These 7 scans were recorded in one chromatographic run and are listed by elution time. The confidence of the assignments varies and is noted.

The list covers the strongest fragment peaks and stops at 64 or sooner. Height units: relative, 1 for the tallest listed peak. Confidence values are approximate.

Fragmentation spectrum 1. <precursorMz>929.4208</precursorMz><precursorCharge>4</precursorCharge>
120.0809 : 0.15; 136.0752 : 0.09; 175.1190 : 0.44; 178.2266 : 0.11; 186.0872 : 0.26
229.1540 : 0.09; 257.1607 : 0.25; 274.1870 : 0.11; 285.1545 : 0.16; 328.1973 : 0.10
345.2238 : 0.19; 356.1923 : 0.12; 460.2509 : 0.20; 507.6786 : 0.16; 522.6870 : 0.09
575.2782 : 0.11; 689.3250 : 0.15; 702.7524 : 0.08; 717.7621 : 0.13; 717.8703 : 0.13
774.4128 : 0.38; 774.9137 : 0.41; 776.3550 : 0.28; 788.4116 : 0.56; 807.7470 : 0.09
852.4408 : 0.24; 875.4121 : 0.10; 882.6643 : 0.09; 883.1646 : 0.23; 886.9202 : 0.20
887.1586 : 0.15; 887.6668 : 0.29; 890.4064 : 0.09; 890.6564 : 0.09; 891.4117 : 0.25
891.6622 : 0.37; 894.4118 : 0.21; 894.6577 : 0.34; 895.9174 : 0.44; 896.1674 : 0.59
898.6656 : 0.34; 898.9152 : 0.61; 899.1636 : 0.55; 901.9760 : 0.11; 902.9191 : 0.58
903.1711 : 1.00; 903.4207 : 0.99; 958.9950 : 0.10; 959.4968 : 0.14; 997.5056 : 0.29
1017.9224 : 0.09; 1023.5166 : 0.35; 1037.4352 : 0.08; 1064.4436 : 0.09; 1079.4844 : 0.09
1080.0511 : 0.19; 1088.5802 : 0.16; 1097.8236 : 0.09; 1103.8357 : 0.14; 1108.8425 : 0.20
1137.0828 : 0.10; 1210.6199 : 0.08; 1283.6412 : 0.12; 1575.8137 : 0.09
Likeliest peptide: GGAVAADGRIEPGDMLLQVNEINFENM[Oxidation]S[Phospho]NDDAVR picked at isotope +1, 45% or GGAVAADGRIEPGDM[Oxidation]LLQVNEINFENMS[Phospho]NDDAVR picked at isotope +1, 35% or GGAVAADGRIEP[Oxidation]GDMLLQVNEINFENMS[Phospho]NDDAVR picked at isotope +1, 5%
These differ only in where the modification sits.
Assigned peaks for the first candidate: 175.1190 [y1] | 274.1870 [y2] | 345.2238 [y3] | 460.2509 [y4] | 575.2782 [y5] | 689.3250 [y6] | 186.0872 [b3] | 285.1545 [b4] | 356.1923 [b5] | 997.5056 [b11] | 257.1607 [y2-NH3] | 328.1973 [y3-NH3] | 120.0809 [Imm-F]

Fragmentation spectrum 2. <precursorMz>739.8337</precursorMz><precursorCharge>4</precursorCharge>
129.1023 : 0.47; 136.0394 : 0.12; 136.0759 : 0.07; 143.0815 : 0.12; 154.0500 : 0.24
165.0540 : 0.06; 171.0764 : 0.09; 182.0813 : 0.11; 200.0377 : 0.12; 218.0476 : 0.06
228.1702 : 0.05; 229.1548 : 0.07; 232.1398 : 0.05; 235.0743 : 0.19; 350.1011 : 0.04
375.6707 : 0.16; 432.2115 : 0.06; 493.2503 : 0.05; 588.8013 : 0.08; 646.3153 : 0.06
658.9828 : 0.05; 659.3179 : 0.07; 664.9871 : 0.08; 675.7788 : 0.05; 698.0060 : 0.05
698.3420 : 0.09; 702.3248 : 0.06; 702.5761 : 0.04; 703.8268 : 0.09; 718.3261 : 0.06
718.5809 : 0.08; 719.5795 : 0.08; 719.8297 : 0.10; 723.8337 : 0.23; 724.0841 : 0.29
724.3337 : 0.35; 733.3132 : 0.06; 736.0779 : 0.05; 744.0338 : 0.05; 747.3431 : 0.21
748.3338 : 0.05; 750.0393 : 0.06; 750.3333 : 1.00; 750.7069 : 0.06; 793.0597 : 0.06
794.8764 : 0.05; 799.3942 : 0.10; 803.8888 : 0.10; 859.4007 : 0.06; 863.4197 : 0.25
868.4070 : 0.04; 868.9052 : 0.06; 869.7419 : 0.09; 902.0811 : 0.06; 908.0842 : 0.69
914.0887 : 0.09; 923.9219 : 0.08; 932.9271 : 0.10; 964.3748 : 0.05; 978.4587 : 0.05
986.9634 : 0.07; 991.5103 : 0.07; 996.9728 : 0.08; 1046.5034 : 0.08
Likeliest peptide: SM[Oxidation]DDD[Dehydrated]FGVVKEEISDDNAKLPC[Carbamidomethyl]FNGR, 40% or SM[Oxidation]DD[Dehydrated]DFGVVKEEISDDNAKLPC[Carbamidomethyl]FNGR, 40% or SM[Oxidation]D[Dehydrated]DDFGVVKEEISDDNAKLPC[Carbamidomethyl]FNGR, 10%
These differ only in where the modification sits.
Assigned peaks for the first candidate: 232.1398 [y2] | 493.2503 [y4] | 750.3333 [y6] | 375.6707 [y6(2+)] | 863.4197 [y7] | 432.2115 [y7(2+)] | 991.5103 [y8] | 588.8013 [y10(2+)] | 646.3153 [y11(2+)] | 703.8268 [y12(2+)] | 747.3431 [y13(2+)] | 803.8888 [y14(2+)] | 868.4070 [y15(2+)] | 932.9271 [y16(2+)] | 996.9728 [y17(2+)] | 664.9871 [y17(3+)] | 1046.5034 [y18(2+)] | 698.0060 [y18(3+)] | 750.0393 [y20(3+)] | 869.7419 [y23(3+)] | 908.0842 [y24(3+)] | 235.0743 [b2] | 350.1011 [b3] | 964.3748 [b9] | 675.7788 [b12(2+)] | 733.3132 [y6-NH3] | 794.8764 [y14-H2O(2+)] | 859.4007 [y15-H2O(2+)] | 923.9219 [y16-H2O(2+)] | 171.0764 [b2-CH4SO] | 723.8337 [precursor-CH4SO(4+)] | 228.1702 [int(VK)] | 698.3420 [y18(3+)+i] | 724.0841 [precursor-CH4SO(4+)+i] | 724.3337 [precursor-CH4SO(4+)+2i] | 868.9052 [y15(2+)+i]

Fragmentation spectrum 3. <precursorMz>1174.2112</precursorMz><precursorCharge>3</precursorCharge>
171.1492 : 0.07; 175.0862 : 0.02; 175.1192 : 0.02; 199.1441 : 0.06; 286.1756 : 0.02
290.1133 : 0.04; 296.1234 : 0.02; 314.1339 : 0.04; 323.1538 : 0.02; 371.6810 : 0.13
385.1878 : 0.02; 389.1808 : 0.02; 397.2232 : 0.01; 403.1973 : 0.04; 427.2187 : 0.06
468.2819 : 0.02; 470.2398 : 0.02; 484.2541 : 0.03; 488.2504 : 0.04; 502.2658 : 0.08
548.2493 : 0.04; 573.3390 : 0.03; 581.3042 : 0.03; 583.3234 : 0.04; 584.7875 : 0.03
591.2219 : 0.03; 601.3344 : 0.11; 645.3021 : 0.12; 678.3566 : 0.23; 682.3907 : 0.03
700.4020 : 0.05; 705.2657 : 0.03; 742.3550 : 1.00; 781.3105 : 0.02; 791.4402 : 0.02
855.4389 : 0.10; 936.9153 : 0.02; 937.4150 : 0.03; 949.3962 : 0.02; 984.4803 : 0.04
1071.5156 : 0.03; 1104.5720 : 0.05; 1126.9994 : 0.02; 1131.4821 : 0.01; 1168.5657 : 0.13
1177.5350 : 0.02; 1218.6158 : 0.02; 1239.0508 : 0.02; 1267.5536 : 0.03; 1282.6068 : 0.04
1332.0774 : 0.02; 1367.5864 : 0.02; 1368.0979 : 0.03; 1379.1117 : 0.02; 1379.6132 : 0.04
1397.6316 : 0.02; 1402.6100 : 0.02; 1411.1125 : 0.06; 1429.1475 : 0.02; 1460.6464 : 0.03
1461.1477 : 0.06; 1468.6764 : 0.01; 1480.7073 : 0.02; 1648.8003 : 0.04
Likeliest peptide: VVSW[Oxidation]LVSAEGSHPDPAPFC[Carbamidomethyl]ADNPSELPPPM[Oxidation]ER, 85%
Monoisotopic mass: 3519.6075 Da
Explained intensity: 96%
Assigned peaks: 175.1192 [y1] | 548.2493 [y4] | 645.3021 [y5] | 323.1538 [y5(2+)] | 742.3550 [y6] | 371.6810 [y6(2+)] | 855.4389 [y7] | 984.4803 [y8] | 1071.5156 [y9] | 1168.5657 [y10] | 584.7875 [y10(2+)] | 1282.6068 [y11] | 1397.6316 [y12] | 1468.6764 [y13] | 936.9153 [y16(2+)] | 1126.9994 [y20(2+)] | 1239.0508 [y22(2+)] | 1267.5536 [y23(2+)] | 1332.0774 [y24(2+)] | 1367.5864 [y25(2+)] | 1411.1125 [y26(2+)] | 1460.6464 [y27(2+)] | 199.1441 [b2] | 286.1756 [b3] | 488.2504 [b4] | 601.3344 [b5] | 700.4020 [b6] | 1480.7073 [b14] | 1648.8003 [b16] | 484.2541 [y4-CH4SO] | 581.3042 [y5-CH4SO] | 678.3566 [y6-CH4SO] | 791.4402 [y7-CH4SO] | 1104.5720 [y10-CH4SO] | 1218.6158 [y11-CH4SO] | 1379.6132 [y12-H2O] | 1379.1117 [y26-CH4SO(2+)] | 1402.6100 [y26-NH3(2+)] | 470.2398 [b4-H2O] | 583.3234 [b5-H2O] | 682.3907 [b6-H2O] | 171.1492 [a2] | 573.3390 [a5] | 290.1133 [int(SW[Oxidation])] | 296.1234 [int(PSE-H2O)] | 314.1339 [int(PSE)] | 385.1878 [int(SW[Oxidation]L-H2O)] | 389.1808 [int(VSW[Oxidation])] | 403.1973 [int(SW[Oxidation]L)] | 427.2187 [int(PSEL)] | 502.2658 [int(VSW[Oxidation]L)] | 591.2219 [int(PFC[Carbamidomethyl]AD)] | 705.2657 [int(PFC[Carbamidomethyl]ADN)] | 937.4150 [y16(2+)+i] | 1368.0979 [y25(2+)+i] | 1461.1477 [y27(2+)+i]

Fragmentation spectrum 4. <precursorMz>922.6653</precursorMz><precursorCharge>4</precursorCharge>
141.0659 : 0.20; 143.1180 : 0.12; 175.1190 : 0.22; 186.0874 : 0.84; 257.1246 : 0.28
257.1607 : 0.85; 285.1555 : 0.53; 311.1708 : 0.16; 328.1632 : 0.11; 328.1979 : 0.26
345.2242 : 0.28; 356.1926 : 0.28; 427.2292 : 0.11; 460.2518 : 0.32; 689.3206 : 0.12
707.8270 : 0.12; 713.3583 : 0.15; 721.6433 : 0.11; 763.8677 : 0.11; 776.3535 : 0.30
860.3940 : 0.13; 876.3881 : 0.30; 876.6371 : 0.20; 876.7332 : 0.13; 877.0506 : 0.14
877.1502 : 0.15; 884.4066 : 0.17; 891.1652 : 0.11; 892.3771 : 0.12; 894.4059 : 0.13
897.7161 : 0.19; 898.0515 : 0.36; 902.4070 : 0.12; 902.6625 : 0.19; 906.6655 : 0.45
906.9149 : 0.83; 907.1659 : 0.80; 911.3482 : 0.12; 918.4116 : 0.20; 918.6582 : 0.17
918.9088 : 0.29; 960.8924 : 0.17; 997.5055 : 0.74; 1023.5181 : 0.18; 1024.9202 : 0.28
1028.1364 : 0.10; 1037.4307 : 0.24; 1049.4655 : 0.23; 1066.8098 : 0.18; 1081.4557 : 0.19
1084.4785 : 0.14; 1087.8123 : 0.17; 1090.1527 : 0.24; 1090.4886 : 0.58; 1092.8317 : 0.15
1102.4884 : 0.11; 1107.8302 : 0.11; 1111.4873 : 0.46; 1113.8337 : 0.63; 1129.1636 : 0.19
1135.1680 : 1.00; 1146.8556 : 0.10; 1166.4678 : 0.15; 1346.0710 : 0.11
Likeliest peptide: GGAVAADGRIEPGDM[Oxidation]LLQVNDVNFENMS[Phospho]NDDAVR picked at isotope +2, 60% or GGAVAADGRIEP[Oxidation]GDMLLQVNDVNFENMS[Phospho]NDDAVR picked at isotope +2, 15% or GGAVAADGRIEPGDMLLQVNDVNFENM[Oxidation]S[Phospho]NDDAVR picked at isotope +2, 15%
These differ only in where the modification sits.
Assigned peaks for the first candidate: 175.1190 [y1] | 345.2242 [y3] | 460.2518 [y4] | 689.3206 [y6] | 186.0874 [b3] | 285.1555 [b4] | 356.1926 [b5] | 427.2292 [b6] | 997.5055 [b11] | 763.8677 [b16(2+)] | 257.1607 [y2-NH3] | 328.1979 [y3-NH3]

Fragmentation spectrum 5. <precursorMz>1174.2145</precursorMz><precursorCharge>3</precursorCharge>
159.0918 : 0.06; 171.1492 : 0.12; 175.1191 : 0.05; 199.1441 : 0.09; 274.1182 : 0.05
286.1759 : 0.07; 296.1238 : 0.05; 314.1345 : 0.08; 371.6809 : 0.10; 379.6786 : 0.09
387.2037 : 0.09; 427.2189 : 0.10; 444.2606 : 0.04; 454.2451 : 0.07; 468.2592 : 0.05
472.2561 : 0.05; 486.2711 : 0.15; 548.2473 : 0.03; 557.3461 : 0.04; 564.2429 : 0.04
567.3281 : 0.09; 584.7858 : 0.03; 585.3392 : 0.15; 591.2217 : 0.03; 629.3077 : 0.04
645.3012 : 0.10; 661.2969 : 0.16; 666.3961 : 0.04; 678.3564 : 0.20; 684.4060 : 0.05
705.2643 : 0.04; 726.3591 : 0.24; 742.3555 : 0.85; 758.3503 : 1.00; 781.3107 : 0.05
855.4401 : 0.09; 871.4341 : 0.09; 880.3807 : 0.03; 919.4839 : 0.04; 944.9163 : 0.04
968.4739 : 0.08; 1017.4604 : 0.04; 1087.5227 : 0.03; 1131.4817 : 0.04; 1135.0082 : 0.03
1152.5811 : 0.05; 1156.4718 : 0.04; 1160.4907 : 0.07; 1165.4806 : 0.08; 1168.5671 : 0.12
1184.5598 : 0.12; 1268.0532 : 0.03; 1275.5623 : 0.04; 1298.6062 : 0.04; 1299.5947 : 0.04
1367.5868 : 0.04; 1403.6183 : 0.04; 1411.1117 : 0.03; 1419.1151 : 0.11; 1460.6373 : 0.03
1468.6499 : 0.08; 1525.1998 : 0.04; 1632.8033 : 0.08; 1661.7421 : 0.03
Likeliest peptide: VVSWLVSAEGSHPDPAPFC[Carbamidomethyl]ADNPSELPPP[Oxidation]M[Oxidation]ER, 30% or VVSWLVSAEGSHPDPAPFC[Carbamidomethyl]ADNPSELPP[Oxidation]PM[Oxidation]ER, 25% or VVSWLVSAEGSHPDPAPFC[Carbamidomethyl]ADNPSELP[Oxidation]PPM[Oxidation]ER, 10%
These differ only in where the modification sits.
Assigned peaks for the first candidate: 175.1191 [y1] | 564.2429 [y4] | 661.2969 [y5] | 758.3503 [y6] | 379.6786 [y6(2+)] | 871.4341 [y7] | 1184.5598 [y10] | 1298.6062 [y11] | 944.9163 [y16(2+)] | 1135.0082 [y20(2+)] | 1275.5623 [y23(2+)] | 1419.1151 [y26(2+)] | 1468.6499 [y27(2+)] | 1525.1998 [y28(2+)] | 1661.7421 [y30(2+)] | 199.1441 [b2] | 286.1759 [b3] | 472.2561 [b4] | 585.3392 [b5] | 684.4060 [b6] | 1632.8033 [b16] | 427.2189 [y7-H2O(2+)] | 454.2451 [b4-H2O] | 567.3281 [b5-H2O] | 666.3961 [b6-H2O] | 171.1492 [a2] | 444.2606 [a4] | 557.3461 [a5] | 274.1182 [int(SW)] | 296.1238 [int(PSE-H2O)] | 314.1345 [int(PSE)] | 387.2037 [int(SWL)] | 486.2711 [int(VSWL)] | 591.2217 [int(PFC[Carbamidomethyl]AD)] | 705.2643 [int(PFC[Carbamidomethyl]ADN)] | 159.0918 [Imm-W]

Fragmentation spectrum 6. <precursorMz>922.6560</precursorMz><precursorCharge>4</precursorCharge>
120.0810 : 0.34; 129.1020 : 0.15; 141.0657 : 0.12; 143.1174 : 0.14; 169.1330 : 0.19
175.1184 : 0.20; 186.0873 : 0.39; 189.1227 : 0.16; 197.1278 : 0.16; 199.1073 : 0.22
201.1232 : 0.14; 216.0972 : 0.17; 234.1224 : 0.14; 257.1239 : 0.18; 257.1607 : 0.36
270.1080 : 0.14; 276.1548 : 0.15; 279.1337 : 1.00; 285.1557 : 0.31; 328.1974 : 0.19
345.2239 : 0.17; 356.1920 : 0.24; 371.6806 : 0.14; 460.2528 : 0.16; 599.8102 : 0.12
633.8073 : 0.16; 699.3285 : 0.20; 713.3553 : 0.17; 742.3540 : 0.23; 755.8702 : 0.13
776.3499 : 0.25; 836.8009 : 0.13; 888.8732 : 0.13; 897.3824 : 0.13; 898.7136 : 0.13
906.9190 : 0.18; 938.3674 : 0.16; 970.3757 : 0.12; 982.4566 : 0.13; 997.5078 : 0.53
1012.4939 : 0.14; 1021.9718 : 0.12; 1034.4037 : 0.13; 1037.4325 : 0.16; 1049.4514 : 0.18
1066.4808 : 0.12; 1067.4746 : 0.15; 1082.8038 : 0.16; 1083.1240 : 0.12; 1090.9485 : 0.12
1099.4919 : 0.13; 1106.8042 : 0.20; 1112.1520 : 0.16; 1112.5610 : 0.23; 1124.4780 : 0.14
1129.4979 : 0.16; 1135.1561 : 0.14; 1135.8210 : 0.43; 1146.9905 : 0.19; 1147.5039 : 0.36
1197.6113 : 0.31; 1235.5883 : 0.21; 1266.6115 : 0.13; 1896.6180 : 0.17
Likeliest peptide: GGAVAADGRIEPGDMLLQVNDVN[Deamidated]FENM[Oxidation]S[Phospho]NDDAVR picked at isotope +1, 25% or GGAVAADGRIEPGDMLLQVN[Deamidated]DVNFENM[Oxidation]S[Phospho]NDDAVR picked at isotope +1, 25% or GGAVAADGRIEPGDMLLQVNDVNFEN[Deamidated]M[Oxidation]S[Phospho]NDDAVR picked at isotope +1, 15% or GGAVAADGRIEPGDMLLQVNDVNFENM[Oxidation]S[Phospho]N[Deamidated]DDAVR picked at isotope +1, 15%
Assigned peaks for the first candidate: 175.1184 [y1] | 345.2239 [y3] | 460.2528 [y4] | 186.0873 [b3] | 285.1557 [b4] | 356.1920 [b5] | 997.5078 [b11] | 1266.6115 [b14] | 633.8073 [b14(2+)] | 699.3285 [b15(2+)] | 755.8702 [b16(2+)] | 257.1607 [y2-NH3] | 328.1974 [y3-NH3] | 279.1337 [y5-H2O(2+)] | 270.1080 [int(PGD)] | 120.0810 [Imm-F]

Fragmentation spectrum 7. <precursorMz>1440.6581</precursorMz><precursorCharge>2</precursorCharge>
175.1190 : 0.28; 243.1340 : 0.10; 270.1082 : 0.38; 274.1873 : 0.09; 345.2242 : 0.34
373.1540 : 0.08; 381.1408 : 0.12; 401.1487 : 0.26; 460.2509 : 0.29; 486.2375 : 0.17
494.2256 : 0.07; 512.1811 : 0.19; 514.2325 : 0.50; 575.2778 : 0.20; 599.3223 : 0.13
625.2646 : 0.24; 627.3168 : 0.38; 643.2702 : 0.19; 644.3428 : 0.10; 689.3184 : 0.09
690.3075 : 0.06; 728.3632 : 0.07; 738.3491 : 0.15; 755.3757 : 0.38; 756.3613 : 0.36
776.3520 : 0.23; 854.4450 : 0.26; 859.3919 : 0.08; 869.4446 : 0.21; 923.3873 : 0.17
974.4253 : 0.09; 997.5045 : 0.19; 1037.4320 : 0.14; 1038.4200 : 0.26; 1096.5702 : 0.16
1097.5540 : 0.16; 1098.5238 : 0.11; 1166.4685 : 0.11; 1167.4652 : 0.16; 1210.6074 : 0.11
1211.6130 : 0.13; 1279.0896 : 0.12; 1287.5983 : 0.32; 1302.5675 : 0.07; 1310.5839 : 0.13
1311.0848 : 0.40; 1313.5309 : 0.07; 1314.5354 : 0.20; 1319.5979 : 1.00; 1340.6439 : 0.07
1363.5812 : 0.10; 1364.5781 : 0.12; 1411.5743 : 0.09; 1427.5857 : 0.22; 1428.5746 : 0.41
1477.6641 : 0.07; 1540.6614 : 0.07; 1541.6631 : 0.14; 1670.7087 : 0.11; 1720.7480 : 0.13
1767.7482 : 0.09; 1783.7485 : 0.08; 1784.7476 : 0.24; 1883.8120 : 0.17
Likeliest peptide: IEPGDMLLQVNEINFEN[Deamidated]M[Oxidation]SNDDAVR, 80% or IEPGDMLLQVNEIN[Deamidated]FENM[Oxidation]SNDDAVR, 10%
These differ only in where the modification sits.
Assigned peaks for the first candidate: 175.1190 [y1] | 274.1873 [y2] | 345.2242 [y3] | 460.2509 [y4] | 575.2778 [y5] | 689.3184 [y6] | 776.3520 [y7] | 923.3873 [y8] | 1038.4200 [y9] | 1167.4652 [y10] | 1314.5354 [y11] | 1428.5746 [y12] | 1541.6631 [y13] | 1670.7087 [y14] | 1784.7476 [y15] | 1883.8120 [y16] | 1319.5979 [y23(2+)] | 243.1340 [b2] | 643.2702 [b6] | 756.3613 [b7] | 869.4446 [b8] | 997.5045 [b9] | 1096.5702 [b10] | 1210.6074 [b11] | 859.3919 [y8-CH4SO] | 1364.5781 [y12-CH4SO] | 1477.6641 [y13-CH4SO] | 1720.7480 [y15-CH4SO] | 1287.5983 [y23-CH4SO(2+)] | 1310.5839 [y23-H2O(2+)] | 1311.0848 [y23-NH3(2+)] | 494.2256 [b5-H2O] | 625.2646 [b6-H2O] | 738.3491 [b7-H2O] | 728.3632 [a7] | 270.1082 [int(PGD)] | 401.1487 [int(PGDM)] | 514.2325 [int(PGDML)] | 627.3168 [int(PGDMLL)] | 1211.6130 [b11+i]

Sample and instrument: Sample from Homo sapiens. The study examines how casein kinase 1 epsilon (CK1ε) controls the conformation of Dishevelled-3 (DVL3) in the Wnt pathway. For mass spectrometry, FLAG-DVL3 was overexpressed in HEK293 cells with or without the studied kinase, immunoprecipitated and gel-separated, and the DVL3 band was analysed for protein identification and phosphosites. Experimental condition: strain: HEK293; material: immunoprecipitated FLAG-DVL3 gel band from cells; genotype: FLAG-DVL3 overexpression; extract: TiO2 phosphopeptide enrichment; method: nanoLC-MS/MS DDA HCD, 65 min gradient. Cleaved with trypsin. Fragmented using HCD.